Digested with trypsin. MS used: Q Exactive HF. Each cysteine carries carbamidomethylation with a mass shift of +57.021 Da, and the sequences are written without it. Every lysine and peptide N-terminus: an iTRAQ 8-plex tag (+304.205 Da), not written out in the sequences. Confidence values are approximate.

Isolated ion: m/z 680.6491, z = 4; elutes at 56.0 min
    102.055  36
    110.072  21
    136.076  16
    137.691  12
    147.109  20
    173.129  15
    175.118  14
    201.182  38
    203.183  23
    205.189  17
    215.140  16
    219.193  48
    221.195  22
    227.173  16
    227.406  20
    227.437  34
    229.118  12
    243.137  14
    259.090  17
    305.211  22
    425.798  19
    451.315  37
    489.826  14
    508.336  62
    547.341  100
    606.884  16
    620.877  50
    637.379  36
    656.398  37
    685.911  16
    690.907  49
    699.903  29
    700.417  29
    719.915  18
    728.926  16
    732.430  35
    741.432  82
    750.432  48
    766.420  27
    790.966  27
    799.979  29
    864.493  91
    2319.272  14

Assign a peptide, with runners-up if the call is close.
1. KLQDFASTVELLEEGK (0.90)

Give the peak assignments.
102.055 -> imm. E, 227.173 -> LL internal, 229.118 -> VE internal, 259.090 -> EE internal, 305.211 -> intact tag, 425.798 -> b2++, 451.315 -> y1, 489.826 -> b3++, 508.336 -> y2, 547.341 -> b4++, 620.877 -> b5++, 637.379 -> y3, 656.398 -> b6++, 690.907 -> b7-H2O++, 699.903 -> b7++, 741.432 -> b8-H2O++, 750.432 -> b8++, 766.420 -> y4, 790.966 -> b9-H2O++, 799.979 -> b9++, 864.493 -> b10++

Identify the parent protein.
Myosin-11 (MYH11, A0A452E5B5), residues 1379 to 1394.

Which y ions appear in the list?
y1, y2, y3 and y4.

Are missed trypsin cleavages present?
Count: 1. Location: after K1.